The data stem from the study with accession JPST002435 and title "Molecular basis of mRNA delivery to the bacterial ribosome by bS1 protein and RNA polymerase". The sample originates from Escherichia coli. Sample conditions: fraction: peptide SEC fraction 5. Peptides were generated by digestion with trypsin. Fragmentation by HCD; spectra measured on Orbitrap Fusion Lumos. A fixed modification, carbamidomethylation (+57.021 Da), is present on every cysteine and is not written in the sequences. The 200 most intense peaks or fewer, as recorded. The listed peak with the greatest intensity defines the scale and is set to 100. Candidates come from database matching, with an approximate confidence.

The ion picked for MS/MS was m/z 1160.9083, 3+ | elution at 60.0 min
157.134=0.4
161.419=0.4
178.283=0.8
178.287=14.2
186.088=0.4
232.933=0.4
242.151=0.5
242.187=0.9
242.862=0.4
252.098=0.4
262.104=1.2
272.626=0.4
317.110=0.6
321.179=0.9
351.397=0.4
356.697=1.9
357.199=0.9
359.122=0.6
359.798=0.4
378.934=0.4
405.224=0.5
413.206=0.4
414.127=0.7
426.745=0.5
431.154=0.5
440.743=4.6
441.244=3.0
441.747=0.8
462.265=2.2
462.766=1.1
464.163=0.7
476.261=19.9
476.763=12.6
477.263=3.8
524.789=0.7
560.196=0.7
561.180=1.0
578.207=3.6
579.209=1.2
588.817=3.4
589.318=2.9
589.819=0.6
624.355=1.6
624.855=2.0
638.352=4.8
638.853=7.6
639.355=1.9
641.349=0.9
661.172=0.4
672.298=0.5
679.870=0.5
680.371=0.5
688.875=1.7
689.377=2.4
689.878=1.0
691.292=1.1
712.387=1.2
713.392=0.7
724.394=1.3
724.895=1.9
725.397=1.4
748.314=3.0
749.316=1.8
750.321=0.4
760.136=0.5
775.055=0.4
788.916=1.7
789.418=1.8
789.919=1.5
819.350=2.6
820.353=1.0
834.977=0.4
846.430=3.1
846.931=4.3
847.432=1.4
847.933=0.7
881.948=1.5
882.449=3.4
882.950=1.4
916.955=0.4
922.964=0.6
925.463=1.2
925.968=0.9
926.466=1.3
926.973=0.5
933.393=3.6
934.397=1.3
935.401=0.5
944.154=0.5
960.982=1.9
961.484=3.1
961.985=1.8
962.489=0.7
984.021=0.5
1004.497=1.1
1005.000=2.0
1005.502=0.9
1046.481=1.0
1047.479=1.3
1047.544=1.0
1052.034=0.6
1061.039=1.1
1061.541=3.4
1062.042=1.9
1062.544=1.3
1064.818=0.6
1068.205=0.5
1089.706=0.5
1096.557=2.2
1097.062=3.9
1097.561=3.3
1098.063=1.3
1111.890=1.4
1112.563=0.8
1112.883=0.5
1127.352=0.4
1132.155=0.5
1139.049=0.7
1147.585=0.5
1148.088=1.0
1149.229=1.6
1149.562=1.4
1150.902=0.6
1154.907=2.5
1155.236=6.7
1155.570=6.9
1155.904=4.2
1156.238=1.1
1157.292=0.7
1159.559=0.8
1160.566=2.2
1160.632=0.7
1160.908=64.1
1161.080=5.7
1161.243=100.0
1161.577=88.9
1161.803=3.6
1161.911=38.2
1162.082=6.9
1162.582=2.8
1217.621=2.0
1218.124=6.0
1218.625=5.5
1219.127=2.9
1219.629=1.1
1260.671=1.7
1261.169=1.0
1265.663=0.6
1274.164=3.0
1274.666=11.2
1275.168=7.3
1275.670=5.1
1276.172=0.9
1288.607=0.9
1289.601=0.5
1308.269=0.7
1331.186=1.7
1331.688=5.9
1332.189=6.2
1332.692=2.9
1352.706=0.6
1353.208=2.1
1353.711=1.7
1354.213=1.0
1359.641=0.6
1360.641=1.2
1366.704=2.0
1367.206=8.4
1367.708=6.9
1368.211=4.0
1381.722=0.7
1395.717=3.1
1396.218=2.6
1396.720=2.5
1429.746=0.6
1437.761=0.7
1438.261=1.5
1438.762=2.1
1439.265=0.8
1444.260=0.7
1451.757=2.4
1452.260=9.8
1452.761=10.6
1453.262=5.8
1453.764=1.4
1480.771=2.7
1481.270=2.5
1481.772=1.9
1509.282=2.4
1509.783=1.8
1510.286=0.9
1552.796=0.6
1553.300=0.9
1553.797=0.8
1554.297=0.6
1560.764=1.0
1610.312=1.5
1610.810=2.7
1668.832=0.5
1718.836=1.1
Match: unassigned
Neutral mass: 3479.703 Da